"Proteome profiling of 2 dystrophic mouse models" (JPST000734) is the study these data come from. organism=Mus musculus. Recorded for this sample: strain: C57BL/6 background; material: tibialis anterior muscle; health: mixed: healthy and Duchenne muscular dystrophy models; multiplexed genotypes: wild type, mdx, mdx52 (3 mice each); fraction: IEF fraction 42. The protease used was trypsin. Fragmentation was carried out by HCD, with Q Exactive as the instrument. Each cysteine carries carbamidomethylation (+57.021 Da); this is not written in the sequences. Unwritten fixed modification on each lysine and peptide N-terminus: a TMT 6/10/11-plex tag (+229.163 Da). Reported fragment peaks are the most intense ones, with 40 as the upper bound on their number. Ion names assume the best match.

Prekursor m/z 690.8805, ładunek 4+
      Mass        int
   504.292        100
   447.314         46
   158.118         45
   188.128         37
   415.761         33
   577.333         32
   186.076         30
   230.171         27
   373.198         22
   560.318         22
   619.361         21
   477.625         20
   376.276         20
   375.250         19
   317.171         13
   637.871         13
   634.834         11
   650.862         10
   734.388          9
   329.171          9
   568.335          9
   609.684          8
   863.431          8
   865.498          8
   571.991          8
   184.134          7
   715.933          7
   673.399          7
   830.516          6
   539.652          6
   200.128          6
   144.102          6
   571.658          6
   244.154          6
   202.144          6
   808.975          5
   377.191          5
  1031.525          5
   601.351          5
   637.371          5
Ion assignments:
- y1 +K, 376.276
- y2 +A, 447.314
- y4 +GD, 619.361
- y5 +N(deam), 734.388
- y6 +E, 863.431
- y8 +PA, 1031.525
- b4, 830.516
- b4^2+, 415.761
- b8^2+, 715.933
- b8^3+, 477.625
- b11^2+ +ANN, 865.498
- b11^3+, 577.333
- b12^3+ +P, 609.684
- y4-H2O, 601.351
- intact tag, 230.171
Possible sequences:
  GKADAGKDANNPAEN(deam)GDAK: 99%
Modified residues: deamidation on N15; Chemical formula: C105[13C]16H198N28[15N]4O40; Calculated monoisotopic mass: 2759.4861 Da; Matched intensity: 38%; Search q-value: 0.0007; Source protein: Non-histone chromosomal protein HMG-17 (Hmgn2, P09602); Location: 58-76; Protein's organism: Mus musculus; Stretches of unproven order: G1-D4, A5-D8, A9-N11, G16-D17